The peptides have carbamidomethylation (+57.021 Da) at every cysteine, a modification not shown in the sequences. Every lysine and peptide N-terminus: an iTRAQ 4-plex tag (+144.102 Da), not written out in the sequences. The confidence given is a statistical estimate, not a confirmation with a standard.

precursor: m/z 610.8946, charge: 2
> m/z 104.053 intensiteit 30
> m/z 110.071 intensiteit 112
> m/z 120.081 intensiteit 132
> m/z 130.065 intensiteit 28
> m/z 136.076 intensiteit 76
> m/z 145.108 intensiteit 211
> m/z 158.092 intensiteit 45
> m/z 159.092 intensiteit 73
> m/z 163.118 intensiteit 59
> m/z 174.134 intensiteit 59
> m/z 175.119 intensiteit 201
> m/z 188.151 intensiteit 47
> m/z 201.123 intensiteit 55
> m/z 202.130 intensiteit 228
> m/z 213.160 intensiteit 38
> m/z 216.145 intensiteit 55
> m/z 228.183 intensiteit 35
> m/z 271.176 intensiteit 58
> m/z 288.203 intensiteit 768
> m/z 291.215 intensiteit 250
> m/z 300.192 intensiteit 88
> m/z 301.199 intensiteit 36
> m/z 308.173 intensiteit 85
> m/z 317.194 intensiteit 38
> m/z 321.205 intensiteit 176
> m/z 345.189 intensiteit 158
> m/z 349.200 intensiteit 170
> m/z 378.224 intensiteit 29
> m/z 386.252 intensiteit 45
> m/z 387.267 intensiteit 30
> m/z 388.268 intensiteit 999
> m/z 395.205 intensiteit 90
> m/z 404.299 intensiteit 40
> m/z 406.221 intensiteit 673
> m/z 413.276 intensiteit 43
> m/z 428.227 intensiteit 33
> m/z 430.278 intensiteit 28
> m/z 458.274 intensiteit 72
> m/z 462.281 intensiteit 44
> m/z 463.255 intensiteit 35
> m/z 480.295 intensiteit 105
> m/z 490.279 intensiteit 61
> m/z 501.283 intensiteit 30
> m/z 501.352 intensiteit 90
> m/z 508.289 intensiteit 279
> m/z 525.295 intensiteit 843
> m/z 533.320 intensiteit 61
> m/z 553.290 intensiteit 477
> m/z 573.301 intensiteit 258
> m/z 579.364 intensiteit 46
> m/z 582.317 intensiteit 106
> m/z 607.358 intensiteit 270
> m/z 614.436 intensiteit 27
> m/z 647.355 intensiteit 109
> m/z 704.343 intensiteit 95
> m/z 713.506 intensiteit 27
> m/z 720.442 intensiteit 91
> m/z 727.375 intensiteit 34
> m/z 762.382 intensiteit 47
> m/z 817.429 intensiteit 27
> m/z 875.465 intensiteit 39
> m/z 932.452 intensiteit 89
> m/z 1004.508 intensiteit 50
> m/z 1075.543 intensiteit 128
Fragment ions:
m/z 291.215: y1
m/z 388.268: y2
m/z 501.352: y3
m/z 614.436: y4
m/z 713.506: y5
m/z 308.173: b1
m/z 395.205: b2
m/z 508.289: b3
m/z 607.358: b4
m/z 720.442: b5
m/z 490.279: b3-H2O
m/z 480.295: a3
m/z 579.364: a4
m/z 300.192: internal SLV
m/z 413.276: internal SLVI
m/z 136.076: Y immonium
m/z 145.108: tag ion
Peptide call: YSLVIIPK [0.99]
PTMs: only the fixed ones; Elemental formula: C54[13C]6H101N11[15N]2O13; Precursor error: -3.1 ppm; Explained intensity: 32%; Bond coverage: 7 of 7; Taxon: Mus musculus; Precursor neutral mass: 1219.775 Da

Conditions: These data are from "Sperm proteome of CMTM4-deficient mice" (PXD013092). The sample was obtained from Mus musculus. Cmtm4 knockout mice made by CRISPR-Cas9 show male infertility. Sperm proteins from pooled knockout and wild-type mice were compared by iTRAQ-labelled quantitative proteomics. Conditions of this sample: material: sperm; itraq mix: Cmtm4 knockout and wild type. The peptides result from digestion with trypsin. Instrument: Q Exactive.